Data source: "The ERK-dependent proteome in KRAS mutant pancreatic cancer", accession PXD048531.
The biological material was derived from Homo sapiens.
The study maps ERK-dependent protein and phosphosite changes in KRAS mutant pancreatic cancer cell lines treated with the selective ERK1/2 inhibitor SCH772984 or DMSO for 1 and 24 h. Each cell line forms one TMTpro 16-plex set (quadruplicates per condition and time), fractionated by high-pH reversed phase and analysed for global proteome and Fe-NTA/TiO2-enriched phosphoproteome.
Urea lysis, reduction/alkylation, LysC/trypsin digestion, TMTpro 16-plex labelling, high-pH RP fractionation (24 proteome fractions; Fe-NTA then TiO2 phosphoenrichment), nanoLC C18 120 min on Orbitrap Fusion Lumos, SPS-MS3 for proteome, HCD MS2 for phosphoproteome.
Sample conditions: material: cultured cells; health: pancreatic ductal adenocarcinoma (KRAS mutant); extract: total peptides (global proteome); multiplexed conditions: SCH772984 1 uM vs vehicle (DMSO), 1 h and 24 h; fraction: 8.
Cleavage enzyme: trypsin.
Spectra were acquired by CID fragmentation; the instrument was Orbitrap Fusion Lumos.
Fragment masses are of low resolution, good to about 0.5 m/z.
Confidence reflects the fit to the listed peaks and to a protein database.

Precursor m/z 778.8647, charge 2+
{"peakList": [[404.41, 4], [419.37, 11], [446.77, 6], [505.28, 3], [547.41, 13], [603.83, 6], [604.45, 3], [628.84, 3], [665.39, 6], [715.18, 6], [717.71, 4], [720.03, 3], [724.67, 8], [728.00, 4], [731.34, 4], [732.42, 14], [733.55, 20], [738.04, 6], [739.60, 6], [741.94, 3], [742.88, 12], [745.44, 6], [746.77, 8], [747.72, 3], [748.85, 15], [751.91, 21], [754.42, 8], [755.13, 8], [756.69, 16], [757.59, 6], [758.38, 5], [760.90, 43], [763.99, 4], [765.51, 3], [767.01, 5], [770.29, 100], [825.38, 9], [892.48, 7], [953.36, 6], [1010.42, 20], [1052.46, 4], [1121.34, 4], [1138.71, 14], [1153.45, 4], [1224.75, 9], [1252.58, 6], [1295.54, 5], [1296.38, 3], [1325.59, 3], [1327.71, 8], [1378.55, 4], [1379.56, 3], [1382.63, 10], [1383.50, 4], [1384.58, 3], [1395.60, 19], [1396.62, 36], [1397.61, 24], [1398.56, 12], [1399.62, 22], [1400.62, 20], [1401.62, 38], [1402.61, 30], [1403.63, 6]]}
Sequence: (+304.21)-NQGQC(+57.02)C(+57.02)TAASR [very strong]
Modified residues: a TMTpro tag on the N-terminus, carbamidomethylation on C5 and carbamidomethylation on C6 | Theoretical neutral mass: 1555.7156 Da | Mass error: -0.5 ppm | Intensity explained: 34% | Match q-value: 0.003 | Protein match: Retinaldehyde dehydrogenase 3 (ALDH1A3, P47895) | Species: Homo sapiens | Observed mass: 1555.715 Da
Ions assigned:
- 505.28: y5
- 665.39: y6
- 825.38: y7
- 953.36: y8
- 1010.42: y9
- 1138.71: y10
- 419.37: b1
- 547.41: b2
- 604.45: b3
- 732.42: b4
- 892.48: b5
- 1052.46: b6
- 1153.45: b7
- 1224.75: b8
- 1295.54: b9
- 1382.63: b10
- 770.29: p-18^2+
- 1296.38: b9 13C
- 1383.50: b10 13C